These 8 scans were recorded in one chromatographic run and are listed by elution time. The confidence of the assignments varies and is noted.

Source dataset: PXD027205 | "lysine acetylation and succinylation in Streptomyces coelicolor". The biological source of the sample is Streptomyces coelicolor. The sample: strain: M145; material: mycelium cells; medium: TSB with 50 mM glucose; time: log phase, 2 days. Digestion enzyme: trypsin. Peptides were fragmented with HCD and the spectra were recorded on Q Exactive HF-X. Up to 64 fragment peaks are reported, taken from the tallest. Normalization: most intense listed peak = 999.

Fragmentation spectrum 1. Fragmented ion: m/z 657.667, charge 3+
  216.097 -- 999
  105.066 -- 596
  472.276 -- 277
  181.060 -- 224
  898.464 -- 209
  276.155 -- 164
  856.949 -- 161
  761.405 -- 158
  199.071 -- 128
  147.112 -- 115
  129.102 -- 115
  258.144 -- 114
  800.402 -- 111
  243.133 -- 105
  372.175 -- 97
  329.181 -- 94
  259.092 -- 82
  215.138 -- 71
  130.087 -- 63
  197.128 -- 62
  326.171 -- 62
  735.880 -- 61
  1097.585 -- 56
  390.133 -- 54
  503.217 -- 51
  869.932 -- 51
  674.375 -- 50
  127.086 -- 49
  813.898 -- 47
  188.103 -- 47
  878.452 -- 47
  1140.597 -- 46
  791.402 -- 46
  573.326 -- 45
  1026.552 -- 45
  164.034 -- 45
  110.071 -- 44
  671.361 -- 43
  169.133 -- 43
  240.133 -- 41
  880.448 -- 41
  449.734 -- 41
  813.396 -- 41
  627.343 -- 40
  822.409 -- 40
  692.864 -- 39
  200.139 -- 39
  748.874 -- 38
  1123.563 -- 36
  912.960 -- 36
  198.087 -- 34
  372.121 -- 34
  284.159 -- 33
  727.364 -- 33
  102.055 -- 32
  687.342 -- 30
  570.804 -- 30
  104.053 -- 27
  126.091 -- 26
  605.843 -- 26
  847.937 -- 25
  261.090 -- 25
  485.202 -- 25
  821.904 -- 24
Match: SQLEEMLAK(+43.01)HSTTPVEK 0.85
Taxon: Streptomyces coelicolor
Explained peaks:
ion	m/z
y1	147.112
y2	276.155
y4	472.276
y5	573.326
y6	674.375
y7	761.405
y8	898.464
y8 2+	449.734
y10	1140.597
y10 2+	570.804
y11 2+	627.343
y12 2+	692.864
y14 2+	821.904
y15 2+	878.452
b2	216.097
b3	329.181
y1-H2O	129.102
y1-NH3	130.087
y2-H2O	258.144
y8-H2O	880.448
y10-NH3	1123.563
y13-NH3 2+	748.874
y15-NH3 2+	869.932
b2-H2O	198.087
b2-NH3	199.071
a2	188.103
int PV-CO	169.133
int PV	197.128
int LE-CO	215.138
int LE	243.133
int EE	259.092
int EM	261.090
int PVE	326.171
int EEM-H2O	372.121
int LEE	372.175
int EEM	390.133
int LEEM	503.217
E immonium	102.055
M immonium	104.053
H immonium	110.071
y14 2+ iso1	822.409

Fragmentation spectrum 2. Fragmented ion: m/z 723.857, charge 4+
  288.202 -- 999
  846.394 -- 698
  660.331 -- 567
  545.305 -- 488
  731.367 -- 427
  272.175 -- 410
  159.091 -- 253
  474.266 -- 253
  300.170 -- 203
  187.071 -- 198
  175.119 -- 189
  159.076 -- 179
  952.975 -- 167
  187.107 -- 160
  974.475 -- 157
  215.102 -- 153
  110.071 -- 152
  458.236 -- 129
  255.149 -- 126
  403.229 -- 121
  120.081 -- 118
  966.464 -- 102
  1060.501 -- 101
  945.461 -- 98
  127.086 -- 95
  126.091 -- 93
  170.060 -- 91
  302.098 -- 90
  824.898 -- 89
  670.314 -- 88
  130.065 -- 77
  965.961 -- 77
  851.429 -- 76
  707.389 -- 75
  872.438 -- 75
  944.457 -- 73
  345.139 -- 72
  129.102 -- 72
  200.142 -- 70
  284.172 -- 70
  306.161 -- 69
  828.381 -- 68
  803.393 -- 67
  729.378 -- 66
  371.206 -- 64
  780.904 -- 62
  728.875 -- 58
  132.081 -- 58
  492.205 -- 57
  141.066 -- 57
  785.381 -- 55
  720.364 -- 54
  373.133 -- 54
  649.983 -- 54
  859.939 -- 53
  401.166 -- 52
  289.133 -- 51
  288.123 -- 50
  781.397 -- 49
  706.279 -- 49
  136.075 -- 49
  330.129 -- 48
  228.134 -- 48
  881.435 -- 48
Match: WLAK(+43.01)NGEGVHHIAFGTADVDADAADIR 0.75
Explained peaks:
ion	m/z
y1	175.119
y2	288.202
y3	403.229
y4	474.266
y5	545.305
y6	660.331
y7	731.367
y8	846.394
y9	945.461
b2	300.170
b3	371.206
b13 2+	728.875
b16 2+	881.435
b18 2+	974.475
b18 3+	649.983
y8-H2O	828.381
b13-NH3 2+	720.364
b16-H2O 2+	872.438
b18-NH3 2+	965.961
a2	272.175
int GT-H2O	141.066
int GT	159.076
int GE	187.071
int DV-CO	187.107
int DV	215.102
int DAD	302.098
int DVD	330.129
int GTAD	345.139
int DADA	373.133
int ADVD	401.166
H immonium	110.071
F immonium	120.081
W immonium	159.091
b13 2+ iso1	729.378
b18-NH3 2+ iso1	966.464

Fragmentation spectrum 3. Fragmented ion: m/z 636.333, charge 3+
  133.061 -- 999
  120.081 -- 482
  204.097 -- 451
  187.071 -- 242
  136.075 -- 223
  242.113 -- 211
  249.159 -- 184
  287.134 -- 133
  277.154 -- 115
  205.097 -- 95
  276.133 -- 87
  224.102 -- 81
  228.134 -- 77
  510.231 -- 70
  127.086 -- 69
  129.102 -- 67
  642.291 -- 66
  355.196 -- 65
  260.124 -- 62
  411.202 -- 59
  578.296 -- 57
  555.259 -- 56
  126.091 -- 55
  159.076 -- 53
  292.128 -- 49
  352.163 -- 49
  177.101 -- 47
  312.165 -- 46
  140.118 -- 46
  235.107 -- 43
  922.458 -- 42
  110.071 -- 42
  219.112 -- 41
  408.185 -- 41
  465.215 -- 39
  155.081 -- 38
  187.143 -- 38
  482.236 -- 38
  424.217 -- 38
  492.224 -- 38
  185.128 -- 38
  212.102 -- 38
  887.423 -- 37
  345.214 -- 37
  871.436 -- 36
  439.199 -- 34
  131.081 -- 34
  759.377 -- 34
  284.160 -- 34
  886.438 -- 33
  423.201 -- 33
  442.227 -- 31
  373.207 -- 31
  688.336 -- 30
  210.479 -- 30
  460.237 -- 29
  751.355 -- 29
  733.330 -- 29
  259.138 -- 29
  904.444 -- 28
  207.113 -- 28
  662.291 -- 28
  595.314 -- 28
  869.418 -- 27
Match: YLLAASFGNVHGVYKPGN 0.40
Explained peaks:
ion	m/z
y1	133.061
y3	287.134
y5	578.296
y8	871.436
y13 2+	688.336
y15 2+	759.377
b2	277.154
a2	249.159
int PG-CO	127.086
int AS-CO	131.081
int PG	155.081
int AS	159.076
int FG-CO	177.101
int LA	185.128
int FG	205.097
int SF-CO	207.113
int SF	235.107
int SFG	292.128
H immonium	110.071
F immonium	120.081
Y immonium	136.075

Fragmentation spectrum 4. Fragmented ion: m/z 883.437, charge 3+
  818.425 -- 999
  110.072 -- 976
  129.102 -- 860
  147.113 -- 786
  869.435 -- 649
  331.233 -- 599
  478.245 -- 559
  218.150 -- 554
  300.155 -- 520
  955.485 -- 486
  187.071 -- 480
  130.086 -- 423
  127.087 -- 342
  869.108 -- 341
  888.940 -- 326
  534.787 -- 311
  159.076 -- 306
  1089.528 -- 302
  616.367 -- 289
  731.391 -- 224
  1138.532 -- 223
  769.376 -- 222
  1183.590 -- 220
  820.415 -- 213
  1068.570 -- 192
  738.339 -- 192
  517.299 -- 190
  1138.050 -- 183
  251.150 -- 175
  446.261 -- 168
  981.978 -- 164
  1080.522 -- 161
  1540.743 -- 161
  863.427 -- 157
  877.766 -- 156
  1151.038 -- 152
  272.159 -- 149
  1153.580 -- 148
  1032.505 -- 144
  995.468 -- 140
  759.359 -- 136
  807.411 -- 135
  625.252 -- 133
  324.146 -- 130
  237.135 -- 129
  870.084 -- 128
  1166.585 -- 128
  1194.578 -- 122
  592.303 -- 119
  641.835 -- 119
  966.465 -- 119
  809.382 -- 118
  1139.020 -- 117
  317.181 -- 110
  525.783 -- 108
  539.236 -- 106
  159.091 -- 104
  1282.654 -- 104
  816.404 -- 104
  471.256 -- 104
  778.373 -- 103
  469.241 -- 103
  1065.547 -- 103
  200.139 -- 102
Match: DAIK(+43.01)NTWHVEEVDLHSDVADLAK 0.90
Taxon: Streptomyces coelicolor
Explained peaks:
ion	m/z
y1	147.113
y2	218.150
y3	331.233
y4	446.261
y5	517.299
y6	616.367
y7	731.391
y8	818.425
y9	955.485
y9 2+	478.245
y10	1068.570
y10 2+	534.787
y11	1183.590
y11 2+	592.303
y12	1282.654
y12 2+	641.835
y14	1540.743
y15 2+	820.415
y16 2+	888.940
y17 2+	981.978
y18 2+	1032.505
y19 2+	1089.528
b2	187.071
b3	300.155
b4	471.256
y1-H2O	129.102
y1-NH3	130.086
y2-H2O	200.139
y9-H2O 2+	469.241
y10-H2O 2+	525.783
y19-H2O 2+	1080.522
a2	159.076
a3	272.159
p-NH3 3+	877.766
int HV	237.135
int LH	251.150
int WH	324.146
int NTWH	539.236
H immonium	110.072
W immonium	159.091

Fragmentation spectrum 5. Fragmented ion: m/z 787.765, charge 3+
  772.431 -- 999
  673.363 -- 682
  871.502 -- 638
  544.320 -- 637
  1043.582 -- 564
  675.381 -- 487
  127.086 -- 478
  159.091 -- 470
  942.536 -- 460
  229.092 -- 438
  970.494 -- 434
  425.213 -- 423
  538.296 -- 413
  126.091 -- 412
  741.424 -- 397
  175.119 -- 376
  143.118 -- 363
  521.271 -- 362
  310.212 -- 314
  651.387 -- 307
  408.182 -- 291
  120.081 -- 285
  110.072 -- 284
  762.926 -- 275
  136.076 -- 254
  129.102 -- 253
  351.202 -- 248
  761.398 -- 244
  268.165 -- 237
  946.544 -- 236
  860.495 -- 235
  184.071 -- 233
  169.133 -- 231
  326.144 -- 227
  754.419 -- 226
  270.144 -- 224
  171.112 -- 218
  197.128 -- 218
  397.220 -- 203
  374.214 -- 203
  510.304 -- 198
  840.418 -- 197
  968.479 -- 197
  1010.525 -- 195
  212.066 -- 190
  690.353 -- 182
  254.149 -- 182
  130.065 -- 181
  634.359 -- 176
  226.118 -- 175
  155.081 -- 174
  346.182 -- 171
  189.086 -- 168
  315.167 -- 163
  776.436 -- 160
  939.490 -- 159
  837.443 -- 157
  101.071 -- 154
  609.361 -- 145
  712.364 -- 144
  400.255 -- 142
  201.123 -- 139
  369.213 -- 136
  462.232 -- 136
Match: NNPVLIGEPGVGK(+42.01)TAVVEGLAQR via the M+1 peak 0.90
Taxon: Streptomyces coelicolor
Explained peaks:
ion	m/z
y1	175.119
y3	374.214
y5	544.320
y6	673.363
y7	772.431
y8	871.502
y9	942.536
y10	1043.582
b2	229.092
b3	326.144
b4	425.213
b5	538.296
b6	651.387
b8	837.443
y7-H2O	754.419
b2-NH3	212.066
b4-NH3	408.182
b5-NH3	521.271
b6-NH3	634.359
a4	397.220
a5	510.304
int PG-CO	127.086
int PG	155.081
int PV-CO	169.133
int IG	171.112
int PV	197.128
int PGV	254.149
int PVL	310.212
int PVLIGE	609.361
Q immonium	101.071
K(ac)-NH3 immonium	126.091
K(ac) immonium	143.118

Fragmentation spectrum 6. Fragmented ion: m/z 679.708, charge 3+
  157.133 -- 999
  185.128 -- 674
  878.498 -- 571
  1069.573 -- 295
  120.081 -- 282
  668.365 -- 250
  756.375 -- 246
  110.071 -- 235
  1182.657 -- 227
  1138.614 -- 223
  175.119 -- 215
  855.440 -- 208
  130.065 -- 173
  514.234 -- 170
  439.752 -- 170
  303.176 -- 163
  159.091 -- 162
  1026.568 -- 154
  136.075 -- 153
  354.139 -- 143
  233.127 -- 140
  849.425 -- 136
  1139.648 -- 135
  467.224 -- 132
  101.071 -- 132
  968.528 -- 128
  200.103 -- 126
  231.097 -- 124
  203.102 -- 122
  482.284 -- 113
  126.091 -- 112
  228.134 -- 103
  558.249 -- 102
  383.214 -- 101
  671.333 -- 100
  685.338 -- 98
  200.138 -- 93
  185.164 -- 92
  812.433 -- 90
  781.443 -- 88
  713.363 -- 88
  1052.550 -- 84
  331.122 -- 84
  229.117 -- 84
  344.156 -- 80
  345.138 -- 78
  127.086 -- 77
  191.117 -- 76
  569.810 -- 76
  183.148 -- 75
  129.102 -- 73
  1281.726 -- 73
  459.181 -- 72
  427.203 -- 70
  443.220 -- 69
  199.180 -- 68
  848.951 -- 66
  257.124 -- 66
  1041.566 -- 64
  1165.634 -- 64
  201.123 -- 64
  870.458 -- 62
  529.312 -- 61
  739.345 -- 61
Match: ALLDSGAQVITLVAK(+43.01)SHDR 0.90
Taxon: Streptomyces coelicolor
Explained peaks:
ion	m/z
y1	175.119
y3	427.203
y4	514.234
y5	685.338
y16 2+	870.458
b2	185.128
b8	756.375
b9	855.440
b10	968.528
b11	1069.573
b12	1182.657
b13	1281.726
y6-NH3	739.345
b11-NH3	1052.550
b12-NH3	1165.634
a2	157.133
int AQ	200.103
int QV-CO	200.138
int LD-CO	201.123
int QV	228.134
int LD	229.117
int GAQ	257.124
int DSGA	331.122
int SGAQ	344.156
Q immonium	101.071
H immonium	110.071

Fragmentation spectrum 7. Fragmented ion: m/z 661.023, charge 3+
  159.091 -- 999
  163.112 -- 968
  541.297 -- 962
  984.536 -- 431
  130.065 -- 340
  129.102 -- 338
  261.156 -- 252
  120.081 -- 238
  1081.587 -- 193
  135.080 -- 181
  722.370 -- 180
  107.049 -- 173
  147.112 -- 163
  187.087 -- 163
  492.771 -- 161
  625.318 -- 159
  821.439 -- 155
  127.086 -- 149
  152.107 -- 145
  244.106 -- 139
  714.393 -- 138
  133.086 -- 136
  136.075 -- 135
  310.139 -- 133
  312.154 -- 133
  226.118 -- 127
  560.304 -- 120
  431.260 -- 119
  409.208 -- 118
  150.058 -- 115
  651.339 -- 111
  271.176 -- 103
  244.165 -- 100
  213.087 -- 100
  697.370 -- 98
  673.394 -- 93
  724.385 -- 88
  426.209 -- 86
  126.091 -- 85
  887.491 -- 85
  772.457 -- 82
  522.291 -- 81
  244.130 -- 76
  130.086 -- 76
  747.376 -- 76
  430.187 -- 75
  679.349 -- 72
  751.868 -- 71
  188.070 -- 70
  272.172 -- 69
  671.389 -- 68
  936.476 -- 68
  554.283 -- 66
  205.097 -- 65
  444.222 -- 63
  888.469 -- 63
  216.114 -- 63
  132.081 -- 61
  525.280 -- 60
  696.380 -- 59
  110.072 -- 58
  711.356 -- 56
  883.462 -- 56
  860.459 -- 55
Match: VK(+43.01)SLWGWPPDVIEAVNK 0.70; or (+43.01)-VKSLWGWPPDVIEAVNK 0.20
These differ only in where the modification sits.
Taxon: Streptomyces coelicolor
Explained peaks (best match):
ion	m/z
y1	147.112
y2	261.156
y4	431.260
y5	560.304
y7	772.457
y8	887.491
y9	984.536
y9 2+	492.771
y10	1081.587
y10 2+	541.297
b2	271.176
b6	714.393
y1-H2O	129.102
y1-NH3	130.086
y2-NH3	244.130
y13-NH3 2+	747.376
b2-H2O 2+	127.086
b6-H2O	696.380
b6-NH3	697.370
int PD	213.087
int WG-CO	216.114
int WG	244.106
int PPD	310.139
int PDV	312.154
int PPDV	409.208
int WGW	430.187
int SLWG	444.222
int PPDVI	522.291
int PDVIE	554.283
int PDVIEA	625.318
int PPDVIE	651.339
W immonium	159.091

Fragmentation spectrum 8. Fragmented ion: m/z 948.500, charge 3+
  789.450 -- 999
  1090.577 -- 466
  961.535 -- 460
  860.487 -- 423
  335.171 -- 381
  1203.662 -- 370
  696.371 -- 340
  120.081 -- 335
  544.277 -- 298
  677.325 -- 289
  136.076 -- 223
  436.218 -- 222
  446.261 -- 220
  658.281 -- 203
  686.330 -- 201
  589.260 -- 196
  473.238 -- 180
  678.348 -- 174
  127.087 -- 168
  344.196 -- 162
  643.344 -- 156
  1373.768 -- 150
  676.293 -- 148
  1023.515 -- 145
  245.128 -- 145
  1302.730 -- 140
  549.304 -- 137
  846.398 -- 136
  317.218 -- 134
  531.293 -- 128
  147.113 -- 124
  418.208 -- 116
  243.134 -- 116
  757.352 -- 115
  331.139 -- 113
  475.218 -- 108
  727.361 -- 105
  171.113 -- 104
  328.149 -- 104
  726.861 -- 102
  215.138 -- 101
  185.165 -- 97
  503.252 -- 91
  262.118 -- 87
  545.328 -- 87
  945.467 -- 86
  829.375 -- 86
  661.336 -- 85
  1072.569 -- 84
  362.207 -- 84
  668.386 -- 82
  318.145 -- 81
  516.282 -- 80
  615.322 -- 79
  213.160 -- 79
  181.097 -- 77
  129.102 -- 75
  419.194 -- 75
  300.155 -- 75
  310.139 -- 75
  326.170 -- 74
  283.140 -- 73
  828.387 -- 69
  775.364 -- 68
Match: YK(+43.01)TLFPTEFNSVAVIETAPFVEAVK 0.90
Taxon: Streptomyces coelicolor
Explained peaks:
ion	m/z
y1	147.113
y3	317.218
y4	446.261
y5	545.328
y7	789.450
y8	860.487
y9	961.535
y10	1090.577
y11	1203.662
y12	1302.730
y13	1373.768
b2	335.171
b3	436.218
b4	549.304
b5	696.371
b8	1023.515
b11 2+	686.330
y1-H2O	129.102
y10-H2O	1072.569
b2-NH3	318.145
b3-H2O	418.208
b3-NH3	419.194
b4-H2O	531.293
b8-H2O 2+	503.252
b11-H2O 2+	677.325
b12-H2O 2+	726.861
int VA	171.113
int VI-CO	185.165
int VI	213.160
int TL	215.138
int IE	243.134
int FP	245.128
int FN	262.118
int VEA	300.155
int PTE-H2O	310.139
int PTE	328.149
int PFV	344.196
int TLF	362.207
int PFVE	473.238
int FPTE	475.218
int PFVEA	544.277
int PTEFN	589.260
int PFVEAV	643.344
int PTEFNS	676.293
F immonium	120.081
Y immonium	136.076
b12-H2O 2+ iso1	727.361